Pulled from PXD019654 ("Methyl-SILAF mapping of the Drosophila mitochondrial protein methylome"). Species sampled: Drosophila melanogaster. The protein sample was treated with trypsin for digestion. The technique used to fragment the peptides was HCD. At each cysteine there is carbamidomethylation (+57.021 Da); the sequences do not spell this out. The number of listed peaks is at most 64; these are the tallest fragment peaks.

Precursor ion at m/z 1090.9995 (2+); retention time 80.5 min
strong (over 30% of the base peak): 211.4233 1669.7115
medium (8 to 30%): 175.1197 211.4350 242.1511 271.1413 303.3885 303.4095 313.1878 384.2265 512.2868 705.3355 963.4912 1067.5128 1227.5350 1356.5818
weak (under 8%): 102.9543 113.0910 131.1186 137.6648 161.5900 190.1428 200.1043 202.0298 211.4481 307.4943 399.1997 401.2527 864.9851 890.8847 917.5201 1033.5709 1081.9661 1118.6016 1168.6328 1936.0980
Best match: LQAAQPTDECPHQFGYYR
Confidence in the match: 99%
Calculated monoisotopic mass: 2179.9745 Da | Precursor error: +4.5 ppm | Matched intensity: 42% | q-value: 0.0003 | Protein match: Isoform A of Protein obstructor-E (obst-E, Q9VMM6-2) | Organism: Drosophila melanogaster
Ions assigned: [(175.1197, "y1"), (705.3355, "y5"), (1067.5128, "y8"), (1227.5350, "y9"), (1356.5818, "y10"), (1669.7115, "y13"), (242.1511, "b2"), (313.1878, "b3"), (384.2265, "b4"), (512.2868, "b5"), (890.8847, "y14-NH3^2"), (271.1413, "internal QAA"), (399.1997, "internal QAAQ")]